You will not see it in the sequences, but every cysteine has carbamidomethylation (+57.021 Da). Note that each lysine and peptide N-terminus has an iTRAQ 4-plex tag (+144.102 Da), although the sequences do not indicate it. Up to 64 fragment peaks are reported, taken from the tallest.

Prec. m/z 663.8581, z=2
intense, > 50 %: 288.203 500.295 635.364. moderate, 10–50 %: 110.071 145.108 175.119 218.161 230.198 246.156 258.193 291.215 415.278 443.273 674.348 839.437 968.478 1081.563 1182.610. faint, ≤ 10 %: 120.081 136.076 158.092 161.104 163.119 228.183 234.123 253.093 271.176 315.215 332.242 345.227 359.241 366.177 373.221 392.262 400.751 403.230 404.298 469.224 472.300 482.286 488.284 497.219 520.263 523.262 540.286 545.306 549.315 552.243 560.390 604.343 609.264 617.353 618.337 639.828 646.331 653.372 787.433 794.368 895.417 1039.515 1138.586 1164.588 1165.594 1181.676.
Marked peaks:
635.364 y5-H2O
288.203 y2
145.108 cleaved tag
175.119 y1
839.437 y7
1081.563 y9
674.348 b5
246.156 b1
218.161 a1
110.071 immonium H
968.478 y8
653.372 y5
488.284 b3
787.433 b6
253.093 internal HD
520.263 b8^2
158.092 y1-NH3
1039.515 b8
545.306 b4
523.262 y4-NH3
271.176 y2-NH3
359.241 b2
366.177 internal LHD
540.286 y4
403.230 y3
Candidate: TLEGELHDLR (0.99)
Mods: only the fixed ones; Chemical formula: C54[13C]3H95N16[15N]O19; Theoretical neutral mass: 1325.7061 Da; Error: -3.4 ppm; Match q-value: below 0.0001; Protein: Prelamin-A/C (Lmna, P48678); Position in protein: 157-166; Species: Mus musculus; Order taken from the database: none

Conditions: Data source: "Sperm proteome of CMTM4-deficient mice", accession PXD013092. The origin of the sample is Mus musculus. Sample conditions: material: sperm; itraq mix: Cmtm4 knockout and wild type. Protease used: trypsin. Data acquired on Q Exactive.